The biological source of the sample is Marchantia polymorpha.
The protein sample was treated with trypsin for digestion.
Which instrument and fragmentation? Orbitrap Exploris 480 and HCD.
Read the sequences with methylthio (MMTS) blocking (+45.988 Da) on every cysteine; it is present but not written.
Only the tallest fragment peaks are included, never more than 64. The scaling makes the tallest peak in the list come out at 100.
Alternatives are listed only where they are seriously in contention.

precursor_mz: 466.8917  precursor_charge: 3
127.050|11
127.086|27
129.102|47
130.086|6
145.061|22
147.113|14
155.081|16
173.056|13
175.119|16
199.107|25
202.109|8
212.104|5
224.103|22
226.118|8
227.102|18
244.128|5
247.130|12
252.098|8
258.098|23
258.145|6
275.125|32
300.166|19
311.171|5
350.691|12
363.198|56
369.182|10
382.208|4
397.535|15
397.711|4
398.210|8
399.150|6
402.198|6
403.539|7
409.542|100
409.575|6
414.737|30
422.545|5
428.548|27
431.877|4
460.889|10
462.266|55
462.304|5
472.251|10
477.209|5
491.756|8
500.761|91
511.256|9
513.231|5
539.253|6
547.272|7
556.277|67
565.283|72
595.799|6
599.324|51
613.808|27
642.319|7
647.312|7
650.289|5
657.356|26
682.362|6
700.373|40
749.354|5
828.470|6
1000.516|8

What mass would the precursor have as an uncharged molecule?
It comes to 1397.653 Da, via (m/z − 1.00728) × 3.

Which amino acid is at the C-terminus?
That is arginine (R).

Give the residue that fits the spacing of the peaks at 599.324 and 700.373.
Difference 101.049, in line with threonine (T) (residue mass 101.048).

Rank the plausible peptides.
#1 DGPEGDKTHVSTR | confident

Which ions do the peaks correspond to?
internal-GP-CO 127.086
a2 145.061
internal-GP 155.081
b2 173.056
y1 175.119
internal-PE-CO 199.107
internal-PE 227.102
internal-DK 244.128
b3-H2O 252.098
y5^2 300.166
y6^2 350.691
y3 363.198
b4 399.150
internal-GDKT 402.198
y11^3 409.542
y7^2 414.737
y12^3 428.548
precursor-H2O^3 460.889
y4 462.266
y8^2 472.251
y9-H2O^2 491.756
y9^2 500.761
y10-H2O^2 556.277
y10^2 565.283
y5 599.324
y11^2 613.808
y12^2 642.319
y6-H2O 682.362
y6 700.373
y7 828.470
y9 1000.516